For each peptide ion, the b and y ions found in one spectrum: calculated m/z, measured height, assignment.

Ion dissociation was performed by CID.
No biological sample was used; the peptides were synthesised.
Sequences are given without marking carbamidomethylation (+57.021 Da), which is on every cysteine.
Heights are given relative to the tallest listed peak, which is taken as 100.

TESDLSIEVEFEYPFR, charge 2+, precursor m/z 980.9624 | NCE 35
318.130 (1) b3
322.187 (1) y2
419.240 (21) y3
433.157 (3) b4
546.241 (5) b5
582.303 (36) y4
608.288 (1) y9 2+
633.273 (6) b6
664.830 (1) y10 2+
708.346 (1) y11 2+
711.346 (17) y5
746.357 (22) b7
764.888 (3) y12 2+
822.401 (3) y13 2+
858.414 (31) y6
865.917 (14) y14 2+
875.399 (12) b8
930.439 (1) y15 2+
974.468 (1) b9
987.457 (26) y7
1086.526 (33) y8
1103.510 (9) b10
1215.568 (100) y9
1250.579 (5) b11
1328.652 (23) y10
1379.621 (13) b12
1415.684 (27) y11
1528.768 (6) y12
1542.685 (14) b13
1639.737 (1) b14
1643.795 (2) y13
1730.827 (2) y14
1786.806 (2) b15

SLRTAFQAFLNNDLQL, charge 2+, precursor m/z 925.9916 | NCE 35
260.160 (1) y2
357.224 (8) b3
373.245 (3) y3
438.240 (4) b8 2+
458.272 (8) b4
488.271 (7) y4
529.309 (14) b5
568.317 (9) b10 2+
602.314 (8) y5
625.338 (4) b11 2+
676.378 (21) b6
682.359 (12) b12 2+
716.357 (34) y6
739.873 (9) b13 2+
796.415 (21) b14 2+
804.436 (41) b7
825.934 (18) y14 2+
829.441 (50) y7
860.444 (65) b15 2+
875.473 (60) b8
882.476 (19) y15 2+
976.510 (35) y8
1022.542 (67) b9
1047.547 (20) y9
1135.626 (100) b10
1175.605 (15) y10
1249.669 (30) b11
1322.674 (12) y11
1363.712 (14) b12
1393.711 (4) y12
1478.739 (15) b13
1494.759 (4) y13
1591.823 (41) b14

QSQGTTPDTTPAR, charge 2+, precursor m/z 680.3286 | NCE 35
216.098 (1) b2
246.156 (1) y2
343.209 (23) y3
344.156 (6) b3
379.196 (1) y7 2+
401.178 (1) b4
429.719 (2) y8 2+
444.257 (10) y4
480.243 (1) y9 2+
502.226 (4) b5
508.754 (1) y10 2+
545.304 (9) y5
572.783 (14) y11 2+
603.273 (8) b6
616.299 (5) y12 2+
660.331 (2) y6
757.384 (100) y7
815.353 (3) b8
858.432 (33) y8
916.401 (1) b9
959.479 (6) y9
1016.501 (16) y10
1017.448 (12) b10
1114.501 (1) b11
1144.559 (2) y11
1185.538 (1) b12
1231.591 (1) y12

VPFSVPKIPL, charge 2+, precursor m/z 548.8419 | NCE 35
197.128 (7) b2
229.155 (85) y2
284.197 (1) y5 2+
342.239 (28) y3
344.197 (7) b3
377.247 (1) y7 2+
378.226 (19) b7 2+
431.229 (27) b4
450.781 (7) y8 2+
470.334 (30) y4
483.295 (100) b9 2+
499.308 (76) y9 2+
530.297 (82) b5
567.386 (100) y5
627.350 (83) b6
666.455 (18) y6
753.487 (14) y7
755.445 (38) b7
868.529 (91) b8
900.555 (16) y8
965.582 (5) b9
997.608 (2) y9

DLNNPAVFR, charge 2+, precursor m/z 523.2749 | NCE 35
175.119 (4) y1
229.118 (22) b2
295.176 (2) y5 2+
322.187 (61) y2
343.161 (7) b3
352.198 (1) y6 2+
409.219 (31) y7 2+
421.256 (22) y3
457.204 (42) b4
465.761 (5) y8 2+
492.293 (7) y4
554.257 (2) b5
589.346 (100) y5
625.294 (9) b6
703.389 (32) y6
724.362 (13) b7
817.432 (52) y7
871.431 (4) b8
930.516 (1) y8

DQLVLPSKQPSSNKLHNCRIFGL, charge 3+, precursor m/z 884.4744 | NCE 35
303.192 (1) y5 2+
357.177 (11) b3
383.207 (1) y6 2+
440.229 (1) y7 2+
441.258 (2) b8 2+
449.276 (1) y4
456.245 (8) b4
505.287 (1) b9 2+
508.758 (2) y8 2+
565.300 (1) y9 2+
569.329 (4) b5
597.330 (1) b11 2+
605.377 (1) y5
629.348 (1) y10 2+
666.382 (2) b6
686.369 (1) y11 2+
729.885 (1) y12 2+
753.414 (9) b7
761.915 (6) b14 2+
765.408 (3) y6
821.928 (10) y14 2+
879.451 (1) y7
944.008 (1) b17 2+
950.005 (2) y16 2+
993.521 (4) y17 2+
1009.568 (3) b9
1016.509 (9) y8
1042.047 (100) y18 2+
1098.589 (53) y19 2+
1102.074 (2) b19 2+
1129.594 (5) y9
1148.123 (21) y20 2+
1158.616 (1) b20 2+
1193.652 (1) b11
1204.665 (13) y21 2+
1257.688 (1) y10
1268.694 (1) y22 2+
1280.684 (1) b12
1371.731 (1) y11
1394.727 (1) b13
1458.763 (1) y12
1522.822 (1) b14
1545.795 (1) y13
1642.848 (2) y14
1770.907 (1) y15

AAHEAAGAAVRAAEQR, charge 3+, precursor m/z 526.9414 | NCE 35
175.119 (1) y1
205.095 (1) b4 2+
216.614 (1) y3 2+
252.132 (1) y4 2+
276.132 (1) b6 2+
280.140 (5) b3
287.651 (1) y5 2+
303.178 (10) y2
304.643 (1) b7 2+
340.162 (1) b8 2+
375.680 (1) b9 2+
409.183 (5) b4
415.236 (1) y7 2+
425.214 (1) b10 2+
432.220 (1) y3
450.754 (1) y8 2+
480.220 (100) b5
486.273 (1) y9 2+
503.257 (8) y4
503.265 (8) b11 2+
514.783 (3) y10 2+
538.783 (1) b12 2+
574.294 (3) y5
574.302 (3) b13 2+
585.821 (41) y12 2+
608.279 (1) b7
638.823 (7) b14 2+
650.342 (34) y13 2+
679.316 (1) b8
702.853 (1) b15 2+
718.871 (7) y14 2+
730.395 (1) y6
750.353 (1) b9
754.390 (1) y15 2+
829.464 (1) y7
849.421 (1) b10
900.501 (1) y8
971.538 (1) y9
1005.522 (1) b11
1076.560 (1) b12
1147.597 (1) b13
1276.639 (1) b14